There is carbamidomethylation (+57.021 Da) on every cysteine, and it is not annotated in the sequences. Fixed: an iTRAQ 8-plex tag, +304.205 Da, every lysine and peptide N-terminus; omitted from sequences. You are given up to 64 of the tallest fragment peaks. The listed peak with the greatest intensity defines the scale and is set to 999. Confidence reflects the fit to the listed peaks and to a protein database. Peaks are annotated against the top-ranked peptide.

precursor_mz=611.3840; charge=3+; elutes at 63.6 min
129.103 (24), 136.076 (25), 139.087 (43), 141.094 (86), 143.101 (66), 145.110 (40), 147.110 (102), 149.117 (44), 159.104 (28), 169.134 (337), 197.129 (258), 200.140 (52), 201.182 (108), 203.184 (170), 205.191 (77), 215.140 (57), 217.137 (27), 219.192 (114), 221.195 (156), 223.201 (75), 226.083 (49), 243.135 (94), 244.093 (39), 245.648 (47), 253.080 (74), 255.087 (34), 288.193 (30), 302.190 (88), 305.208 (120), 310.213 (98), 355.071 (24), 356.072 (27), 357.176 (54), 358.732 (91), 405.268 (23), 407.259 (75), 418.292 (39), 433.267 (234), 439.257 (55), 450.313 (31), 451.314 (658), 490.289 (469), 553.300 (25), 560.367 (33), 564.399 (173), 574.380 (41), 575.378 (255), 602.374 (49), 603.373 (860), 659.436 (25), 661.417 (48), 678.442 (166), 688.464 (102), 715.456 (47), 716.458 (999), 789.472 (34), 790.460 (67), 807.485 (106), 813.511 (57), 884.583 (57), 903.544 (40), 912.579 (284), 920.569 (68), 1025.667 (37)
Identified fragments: 451.314 [y1 +K]; 564.399 [y2 +L]; 678.442 [y3 +N]; 807.485 [y4 +E]; 920.569 [y5 +L]; 433.267 [b1 +Q]; 490.289 [b2 +G]; 603.373 [b3 +L]; 716.458 [b4 +L]; 813.511 [b5 +P]; 912.579 [b6 +V]; 1025.667 [b7 +L]; 661.417 [y3-17]; 789.472 [y4-18]; 790.460 [y4-17]; 903.544 [y5-17]; 575.378 [a3]; 688.464 [a4]; 884.583 [a6]; 169.134 [PV-28 internal]; 197.129 [PV internal]; 215.140 [LE-28 internal]; 226.083 [EN-18 internal]; 243.135 [LE internal]; 244.093 [EN internal]; 310.213 [LPV internal]; 357.176 [LEN internal]; 553.300 [PVLEN internal]
Top hit: QGLLPVLENLK
Probability correct: 99%
Formula: C70[13C]14H146N20[15N]2O22; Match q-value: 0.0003; Order taken from the database: none

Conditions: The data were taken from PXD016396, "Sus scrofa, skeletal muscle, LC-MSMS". Taxonomy: Sus scrofa domesticus. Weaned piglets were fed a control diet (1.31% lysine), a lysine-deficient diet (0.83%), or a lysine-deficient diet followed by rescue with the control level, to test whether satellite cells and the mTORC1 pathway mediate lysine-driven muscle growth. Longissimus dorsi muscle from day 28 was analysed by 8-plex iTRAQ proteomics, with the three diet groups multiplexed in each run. Conditions of this sample: run type: fraction series; strain: Duroc x Landrace x Large White crossbred; material: longissimus dorsi skeletal muscle; multiplexed diets: control (1.31% lysine), lysine deficiency (0.83% lysine), lysine rescue, pooled reference; fraction: 8. Cleaved with trypsin. Acquired on Orbitrap Fusion with HCD.